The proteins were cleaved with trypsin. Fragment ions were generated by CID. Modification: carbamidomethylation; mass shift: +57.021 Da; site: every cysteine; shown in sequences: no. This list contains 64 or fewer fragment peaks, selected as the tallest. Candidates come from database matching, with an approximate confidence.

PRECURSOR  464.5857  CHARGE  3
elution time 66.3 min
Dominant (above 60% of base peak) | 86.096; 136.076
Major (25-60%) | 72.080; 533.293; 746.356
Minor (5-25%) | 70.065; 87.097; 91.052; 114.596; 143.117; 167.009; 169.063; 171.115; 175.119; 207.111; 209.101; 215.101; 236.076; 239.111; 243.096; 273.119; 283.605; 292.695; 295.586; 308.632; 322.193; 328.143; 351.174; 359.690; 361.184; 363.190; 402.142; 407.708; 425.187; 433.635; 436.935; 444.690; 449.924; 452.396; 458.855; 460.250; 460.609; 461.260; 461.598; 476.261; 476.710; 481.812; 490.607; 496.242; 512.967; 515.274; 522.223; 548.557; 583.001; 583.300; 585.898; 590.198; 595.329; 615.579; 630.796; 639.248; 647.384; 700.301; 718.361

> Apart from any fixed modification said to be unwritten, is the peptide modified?
None to report.

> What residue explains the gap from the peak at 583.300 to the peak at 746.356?
Spacing 163.056 -> tyrosine (Y), residue mass 163.063.

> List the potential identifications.
#1 AHLFNYLGIESK (fairly high, 95%)

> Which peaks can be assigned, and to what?
86.096 immonium L/I
136.076 immonium Y
209.101 b2
322.193 b3
363.190 y3
515.274 b9 2+
533.293 y5
583.300 b5
746.356 b6

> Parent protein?
FAD-binding protein (HFX_1807, I3R5K1), residues 40 to 51.

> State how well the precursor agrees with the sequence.
The deviation from the calculated m/z of 464.5821 is +7.7 ppm.

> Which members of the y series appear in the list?
y3 and y5.